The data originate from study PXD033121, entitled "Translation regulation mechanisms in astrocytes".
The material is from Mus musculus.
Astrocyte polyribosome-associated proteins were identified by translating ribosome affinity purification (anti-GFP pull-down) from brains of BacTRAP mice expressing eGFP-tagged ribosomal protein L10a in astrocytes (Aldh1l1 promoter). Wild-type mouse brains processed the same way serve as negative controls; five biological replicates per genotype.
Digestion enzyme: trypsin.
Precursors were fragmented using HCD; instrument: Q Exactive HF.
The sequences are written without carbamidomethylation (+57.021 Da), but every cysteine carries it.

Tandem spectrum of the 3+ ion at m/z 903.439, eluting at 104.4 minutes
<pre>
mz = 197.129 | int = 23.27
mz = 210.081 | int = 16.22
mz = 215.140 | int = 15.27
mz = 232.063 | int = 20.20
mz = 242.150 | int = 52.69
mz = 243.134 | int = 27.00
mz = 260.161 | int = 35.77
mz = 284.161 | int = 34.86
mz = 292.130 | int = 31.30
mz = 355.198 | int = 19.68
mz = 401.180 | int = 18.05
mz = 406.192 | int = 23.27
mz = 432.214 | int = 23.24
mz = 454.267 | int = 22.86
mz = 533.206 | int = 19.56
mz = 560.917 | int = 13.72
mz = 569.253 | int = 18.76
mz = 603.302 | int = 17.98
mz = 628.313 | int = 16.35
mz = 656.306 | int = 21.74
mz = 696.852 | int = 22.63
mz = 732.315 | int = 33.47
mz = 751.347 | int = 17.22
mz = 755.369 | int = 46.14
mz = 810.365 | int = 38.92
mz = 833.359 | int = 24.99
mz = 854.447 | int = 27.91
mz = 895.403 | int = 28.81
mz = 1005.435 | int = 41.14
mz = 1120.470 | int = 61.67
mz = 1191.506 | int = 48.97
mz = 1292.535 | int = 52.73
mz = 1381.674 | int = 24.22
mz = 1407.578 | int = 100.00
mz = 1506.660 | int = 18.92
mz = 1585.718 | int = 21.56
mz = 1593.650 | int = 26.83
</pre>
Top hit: SNNQVFLKIASVDTADTATYYCAR
Match probability: 90%
Mods: only the fixed ones | Chemical formula: C117H182N32O40S | Share of listed intensity explained: 38% | Backbone bonds with an ion: 10 of 23 | Observed mass: 2707.295 Da | Order not shown by the fragments: S1-S11, T17-A18, C22-R24
Assigned peaks:
<pre>
mz = 197.129 | int = 23.27 | ann = ?
mz = 210.081 | int = 16.22 | ann = ?
mz = 215.140 | int = 15.27 | ann = ?
mz = 232.063 | int = 20.20 | ann = ?
mz = 242.150 | int = 52.69 | ann = ?
mz = 243.134 | int = 27.00 | ann = ?
mz = 260.161 | int = 35.77 | ann = ?
mz = 284.161 | int = 34.86 | ann = ?
mz = 292.130 | int = 31.30 | ann = ?
mz = 355.198 | int = 19.68 | ann = ?
mz = 401.180 | int = 18.05 | ann = ?
mz = 406.192 | int = 23.27 | ann = y3
mz = 432.214 | int = 23.24 | ann = ?
mz = 454.267 | int = 22.86 | ann = ?
mz = 533.206 | int = 19.56 | ann = ?
mz = 560.917 | int = 13.72 | ann = ?
mz = 569.253 | int = 18.76 | ann = y4
mz = 603.302 | int = 17.98 | ann = ?
mz = 628.313 | int = 16.35 | ann = ?
mz = 656.306 | int = 21.74 | ann = ?
mz = 696.852 | int = 22.63 | ann = ?
mz = 732.315 | int = 33.47 | ann = y5
mz = 751.347 | int = 17.22 | ann = ?
mz = 755.369 | int = 46.14 | ann = ?
mz = 810.365 | int = 38.92 | ann = ?
mz = 833.359 | int = 24.99 | ann = y6
mz = 854.447 | int = 27.91 | ann = ?
mz = 895.403 | int = 28.81 | ann = ?
mz = 1005.435 | int = 41.14 | ann = y8
mz = 1120.470 | int = 61.67 | ann = y9
mz = 1191.506 | int = 48.97 | ann = y10
mz = 1292.535 | int = 52.73 | ann = y11
mz = 1381.674 | int = 24.22 | ann = ?
mz = 1407.578 | int = 100.00 | ann = y12
mz = 1506.660 | int = 18.92 | ann = y13
mz = 1585.718 | int = 21.56 | ann = ?
mz = 1593.650 | int = 26.83 | ann = ?
</pre>